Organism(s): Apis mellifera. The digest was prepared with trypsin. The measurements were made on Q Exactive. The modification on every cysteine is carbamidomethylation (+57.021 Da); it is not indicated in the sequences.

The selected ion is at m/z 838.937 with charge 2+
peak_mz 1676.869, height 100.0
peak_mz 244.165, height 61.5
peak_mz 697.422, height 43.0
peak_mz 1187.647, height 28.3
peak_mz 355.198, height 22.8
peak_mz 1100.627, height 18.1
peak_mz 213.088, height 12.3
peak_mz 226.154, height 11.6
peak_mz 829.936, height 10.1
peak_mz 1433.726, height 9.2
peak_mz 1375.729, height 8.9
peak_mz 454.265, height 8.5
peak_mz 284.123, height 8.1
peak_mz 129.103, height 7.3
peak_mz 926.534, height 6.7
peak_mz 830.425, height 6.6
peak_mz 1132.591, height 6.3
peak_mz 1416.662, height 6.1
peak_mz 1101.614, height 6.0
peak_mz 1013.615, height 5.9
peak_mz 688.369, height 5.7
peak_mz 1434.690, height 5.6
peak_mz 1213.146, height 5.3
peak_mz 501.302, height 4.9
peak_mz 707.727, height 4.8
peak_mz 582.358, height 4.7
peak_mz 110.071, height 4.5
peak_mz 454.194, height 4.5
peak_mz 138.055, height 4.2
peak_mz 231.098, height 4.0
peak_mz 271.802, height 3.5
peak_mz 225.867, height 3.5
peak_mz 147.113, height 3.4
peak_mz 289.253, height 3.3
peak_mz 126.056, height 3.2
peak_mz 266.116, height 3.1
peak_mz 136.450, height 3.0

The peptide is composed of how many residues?
Length: 16 residues.

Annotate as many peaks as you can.
147.113 = y1; 244.165 = y2; 501.302 = y4; 697.422 = y6; 1013.615 = y9; 1100.627 = y10; 1187.647 = y11; 1375.729 = y13; 688.369 = y13(2+); 231.098 = b2; 1433.726 = b14; 129.103 = y1-18; 226.154 = y2-18; 355.198 = y3-18; 582.358 = y5-18; 213.088 = b2-18; 284.123 = b3-18; 1416.662 = b14-17; 829.936 = precursor-18(2+); 830.425 = precursor-17(2+); 1676.869 = precursor; 454.265 = int. PVKE

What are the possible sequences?
ETASTSSSTKPVKEPK
Match probability: 0.99